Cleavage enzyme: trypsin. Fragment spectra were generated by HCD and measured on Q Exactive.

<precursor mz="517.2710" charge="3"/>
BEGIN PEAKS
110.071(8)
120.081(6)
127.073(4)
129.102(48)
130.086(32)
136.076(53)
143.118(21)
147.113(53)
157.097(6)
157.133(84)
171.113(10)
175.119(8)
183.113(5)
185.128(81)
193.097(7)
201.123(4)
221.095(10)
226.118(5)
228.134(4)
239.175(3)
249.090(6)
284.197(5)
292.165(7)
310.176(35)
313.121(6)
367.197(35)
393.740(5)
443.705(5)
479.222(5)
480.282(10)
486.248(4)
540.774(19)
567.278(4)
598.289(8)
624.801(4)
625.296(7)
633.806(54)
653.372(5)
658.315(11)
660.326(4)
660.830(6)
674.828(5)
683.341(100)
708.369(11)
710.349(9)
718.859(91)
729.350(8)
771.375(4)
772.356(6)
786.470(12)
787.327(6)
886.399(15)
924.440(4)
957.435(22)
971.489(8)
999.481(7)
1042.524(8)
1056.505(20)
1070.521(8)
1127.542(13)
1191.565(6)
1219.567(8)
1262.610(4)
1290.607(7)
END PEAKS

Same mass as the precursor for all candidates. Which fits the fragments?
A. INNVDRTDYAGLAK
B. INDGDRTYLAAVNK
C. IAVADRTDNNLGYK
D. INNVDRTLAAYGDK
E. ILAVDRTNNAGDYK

Option C.

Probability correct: 99%
Fragment annotation:
147.113 y1
310.176 y2
367.197 y3
480.282 y4
708.369 y6
924.440 y8
540.774 y9++
598.289 y10++
633.806 y11++
683.341 y12++
718.859 y13++
185.128 b2
284.197 b3
1070.521 b10
129.102 y1-H2O
130.086 y1-NH3
292.165 y2-H2O
624.801 y11-H2O++
625.296 y11-NH3++
674.828 y12-NH3++
710.349 y13-NH3++
157.133 a2
1042.524 a10
143.118 int. AV-CO
171.113 int. AV
228.134 int. NL
136.076 imm(Y)